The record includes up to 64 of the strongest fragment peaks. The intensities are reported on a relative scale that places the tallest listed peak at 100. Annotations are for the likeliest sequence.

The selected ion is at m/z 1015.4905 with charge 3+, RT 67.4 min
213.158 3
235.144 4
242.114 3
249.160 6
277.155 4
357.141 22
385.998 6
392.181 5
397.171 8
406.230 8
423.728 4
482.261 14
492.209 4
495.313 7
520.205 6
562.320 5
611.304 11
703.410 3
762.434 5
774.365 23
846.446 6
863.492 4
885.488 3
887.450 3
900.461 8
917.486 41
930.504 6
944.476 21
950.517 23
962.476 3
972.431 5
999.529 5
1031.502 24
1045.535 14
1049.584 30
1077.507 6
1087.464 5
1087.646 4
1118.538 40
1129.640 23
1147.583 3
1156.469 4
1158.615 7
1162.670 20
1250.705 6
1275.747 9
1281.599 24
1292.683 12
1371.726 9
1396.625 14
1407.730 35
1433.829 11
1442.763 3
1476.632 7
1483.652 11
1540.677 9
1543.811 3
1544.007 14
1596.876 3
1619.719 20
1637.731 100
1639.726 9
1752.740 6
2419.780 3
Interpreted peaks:
- y(4), 482.261
- y(5), 611.304
- y(6), 774.365
- y(7), 887.450
- y(8), 944.476
- y(9), 1031.502
- y(10), 1118.538
- y(11), 1281.599
- y(12), 1396.625
- y(13), 1483.652
- y(14), 1540.677
- y(15), 1637.731
- y(16), 1752.740
- b(8), 846.446
- b(8)(2+), 423.728
- b(9), 917.486
- b(11), 1129.640
- b(13), 1407.730
- y(15)-H2O, 1619.719
- b(9)-NH3, 900.461
- b(10)-NH3, 999.529
- internal VL, 213.158
- internal PGS, 242.114
- internal LY-CO, 249.160
- internal LY, 277.155
- internal DPGS, 357.141
- internal LYD, 392.181
- internal PGSDY, 520.205
Call: KNLGFNTAAVLYDPGSDYSSGLYESFTK (99%)
Modifications: none
Elemental formula: C138H202N32O46
Calculated monoisotopic mass: 3043.4451 Da
Error: +1.5 ppm
Bonds covered: 16 of 27
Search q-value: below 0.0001
Neutral mass: 3043.450 Da
Order not fixed by the main ion series: K1-A8, V10-L11, S25-K28

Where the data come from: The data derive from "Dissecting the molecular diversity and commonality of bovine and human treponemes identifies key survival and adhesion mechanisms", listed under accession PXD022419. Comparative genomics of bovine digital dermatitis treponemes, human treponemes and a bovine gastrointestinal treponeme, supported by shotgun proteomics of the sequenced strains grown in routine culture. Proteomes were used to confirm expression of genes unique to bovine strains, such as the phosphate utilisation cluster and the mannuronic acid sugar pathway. Experimental condition: organism: Treponema phagedenis; material: cell pellet. Protease: trypsin. MS instrument: Q Exactive.